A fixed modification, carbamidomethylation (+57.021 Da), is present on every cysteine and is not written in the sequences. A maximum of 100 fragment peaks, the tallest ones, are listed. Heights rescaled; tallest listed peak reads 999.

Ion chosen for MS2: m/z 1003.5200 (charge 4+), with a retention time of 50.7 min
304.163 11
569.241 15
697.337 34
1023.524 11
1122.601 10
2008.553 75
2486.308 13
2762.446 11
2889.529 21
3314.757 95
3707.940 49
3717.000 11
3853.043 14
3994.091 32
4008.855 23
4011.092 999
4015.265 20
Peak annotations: {"y2 +ER": 304.163, "y8": 1023.524, "y9 +V": 1122.601, "y29": 3314.757, "y34": 3853.043, "b6": 569.241, "b7 +K": 697.337, "b24": 2486.308, "b27 +FQQ": 2889.529, "b34": 3707.940, "parent": 4011.092}
Shortlist:
1) ASHDSAKPPGSEPILFRQPTAGLQFQQVFLKDTDER, tentative
Precursor neutral mass: 4010.051 Da

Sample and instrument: Sample origin: Arabidopsis thaliana. Sample details: material: seedlings; time: 10 days; extract: anti-GFP immunoprecipitation. Proteins were subjected to digestion with trypsin. Instrument: timsTOF Pro, CID.